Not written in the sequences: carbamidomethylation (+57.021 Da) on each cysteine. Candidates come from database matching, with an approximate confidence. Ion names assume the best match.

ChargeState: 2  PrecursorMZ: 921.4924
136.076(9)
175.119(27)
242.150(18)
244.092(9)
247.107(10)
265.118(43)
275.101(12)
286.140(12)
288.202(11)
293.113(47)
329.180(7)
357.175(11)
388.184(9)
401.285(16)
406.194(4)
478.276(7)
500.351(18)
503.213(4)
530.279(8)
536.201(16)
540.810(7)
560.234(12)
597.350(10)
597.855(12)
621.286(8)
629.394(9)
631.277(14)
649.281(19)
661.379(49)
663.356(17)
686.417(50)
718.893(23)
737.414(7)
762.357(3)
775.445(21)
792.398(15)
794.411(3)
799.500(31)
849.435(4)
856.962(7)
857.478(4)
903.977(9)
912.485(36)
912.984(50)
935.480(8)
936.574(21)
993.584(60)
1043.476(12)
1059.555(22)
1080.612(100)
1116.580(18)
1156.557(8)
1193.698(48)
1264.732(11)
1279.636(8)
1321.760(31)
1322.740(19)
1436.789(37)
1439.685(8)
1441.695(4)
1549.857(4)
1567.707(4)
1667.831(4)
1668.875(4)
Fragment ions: 175.119 is y1, 288.202 is y2, 401.285 is y3, 500.351 is y4, 629.394 is y5, 686.417 is y6, 799.500 is y7, 993.584 is y9, 1080.612 is y10, 540.810 is y10++, 1193.698 is y11, 597.350 is y11++, 1264.732 is y12, 1321.760 is y13, 661.379 is y13++, 1436.789 is y14, 718.893 is y14++, 1549.857 is y15, 775.445 is y15++, 856.962 is y16++, 293.113 is b2, 406.194 is b3, 649.281 is b6, 762.357 is b7, 1043.476 is b10, 1156.557 is b11, 1441.695 is b14, 275.101 is b2-H2O, 388.184 is b3-H2O, 503.213 is b4-H2O, 560.234 is b5-H2O, 631.277 is b6-H2O, 265.118 is a2, 621.286 is a6, 912.485 is p-H2O++, 912.984 is p-NH3++, 242.150 is internal-GAL, 244.092 is internal-DGA, 286.140 is internal-IDG, 329.180 is internal-GALS, 357.175 is internal-IDGA, 136.076 is imm(Y), 597.855 is y11++ isotope
Plausible peptides: {"EYIDGALSGHLGEVLIR": "99%"}
PTMs: none | Calculated monoisotopic mass: 1840.9683 Da | Error: +1.0 ppm | Source protein: Small nuclear ribonucleoprotein F (SNRPF, P62306) | Location: 49-65 | Organism: Homo sapiens | Precursor neutral mass: 1840.970 Da | Stretches of unproven order: G9-H10

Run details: The specimen is from Homo sapiens. MS2 fragmentation method: HCD.